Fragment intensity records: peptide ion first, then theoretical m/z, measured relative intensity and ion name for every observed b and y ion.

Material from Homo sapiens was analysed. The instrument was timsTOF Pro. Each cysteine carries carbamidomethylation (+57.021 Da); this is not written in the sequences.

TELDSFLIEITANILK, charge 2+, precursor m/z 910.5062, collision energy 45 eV
231.098 : 621 = b2
487.324 : 486 = y4
558.361 : 504 = y5
659.409 : 999 = y6
772.493 : 378 = y7
901.535 : 477 = y8
919.477 : 792 = b8
1014.619 : 423 = y9
1127.703 : 450 = y10
1274.772 : 342 = y11

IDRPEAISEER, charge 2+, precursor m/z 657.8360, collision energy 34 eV
229.118 : 571 = b2
304.162 : 548 = y2
385.219 : 804 = b3
433.204 : 308 = y3
520.236 : 826 = y4
611.315 : 706 = b5
633.320 : 496 = y5
682.352 : 390 = b6
704.357 : 856 = y6
795.436 : 714 = b7
833.400 : 173 = y7
882.468 : 593 = b8
930.453 : 961 = y8
1011.511 : 999 = b9
1140.553 : 466 = b10

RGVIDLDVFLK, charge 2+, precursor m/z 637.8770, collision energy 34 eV
541.309 : 900 = b5
621.361 : 722 = y5
769.420 : 999 = b7
868.489 : 761 = b8
1015.557 : 761 = b9
1128.641 : 900 = b10